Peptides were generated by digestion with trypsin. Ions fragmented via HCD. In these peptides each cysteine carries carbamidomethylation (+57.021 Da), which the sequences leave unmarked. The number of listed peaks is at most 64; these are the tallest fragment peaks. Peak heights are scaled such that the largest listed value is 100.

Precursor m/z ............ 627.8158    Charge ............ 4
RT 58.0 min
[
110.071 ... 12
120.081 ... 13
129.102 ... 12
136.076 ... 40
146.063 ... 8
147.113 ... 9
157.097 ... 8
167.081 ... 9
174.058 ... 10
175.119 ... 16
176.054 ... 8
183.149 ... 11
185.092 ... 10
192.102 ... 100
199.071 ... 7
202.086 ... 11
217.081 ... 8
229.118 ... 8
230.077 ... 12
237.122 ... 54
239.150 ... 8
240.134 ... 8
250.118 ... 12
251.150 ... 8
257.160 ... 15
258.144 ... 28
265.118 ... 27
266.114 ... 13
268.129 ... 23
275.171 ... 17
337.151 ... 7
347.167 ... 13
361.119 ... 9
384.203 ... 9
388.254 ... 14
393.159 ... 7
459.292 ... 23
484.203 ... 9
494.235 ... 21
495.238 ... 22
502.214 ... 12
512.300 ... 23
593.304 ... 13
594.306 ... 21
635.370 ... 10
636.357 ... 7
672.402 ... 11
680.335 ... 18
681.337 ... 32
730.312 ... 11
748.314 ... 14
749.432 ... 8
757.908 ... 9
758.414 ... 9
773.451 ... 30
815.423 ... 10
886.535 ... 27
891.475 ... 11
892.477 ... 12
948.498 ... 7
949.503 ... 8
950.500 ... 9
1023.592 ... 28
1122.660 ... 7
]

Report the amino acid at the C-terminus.
K, that is, lysine.

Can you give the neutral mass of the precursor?
The neutral mass is 2507.234 Da, from (m/z − 1.00728) × 4.

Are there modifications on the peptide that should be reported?
The answer is no.

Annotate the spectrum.
147.113 → y1 +K
275.171 → y2 +Q
388.254 → y3 +I
459.292 → y4 +A
672.402 → y6 +NV
773.451 → y7 +T
886.535 → y8 +L
1023.592 → y9 +H
512.300 → y9^2+
1122.660 → y10 +V
635.370 → y11^2+ +F
757.908 → y13^2+ +NM
815.423 → y14^2+ +D
265.118 → b2 +YT
129.102 → y1-H2O
257.160 → y2-H2O
258.144 → y2-NH3
748.314 → b7-H2O
237.122 → a2
157.097 → internal PS-CO
167.081 → internal PS-H2O
185.092 → internal PS
199.071 → internal SE-H2O
217.081 → internal SE
229.118 → internal LD
230.077 → internal DN
251.150 → internal HL
361.119 → internal DNM
384.203 → internal FVH
393.159 → internal NMF
502.214 → internal PSTSE
110.071 → Imm-H
120.081 → Imm-F
136.076 → Imm-Y
758.414 → y13^2+ isotope

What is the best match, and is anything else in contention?
YTPSTSELDNMFVHLTNVAIQK [confident]

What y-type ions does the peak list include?
y1, y2, y3, y4, y6, y7, y8, y9, y10, y11, y13 and y14.

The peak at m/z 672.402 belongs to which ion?
The ion observed at m/z 672.402 is y6. It represents the last 6 residues (NVAIQK), charge 1+.

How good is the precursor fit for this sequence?
Error in ppm: -1.0 (calculated m/z 627.8164).

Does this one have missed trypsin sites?
It has none.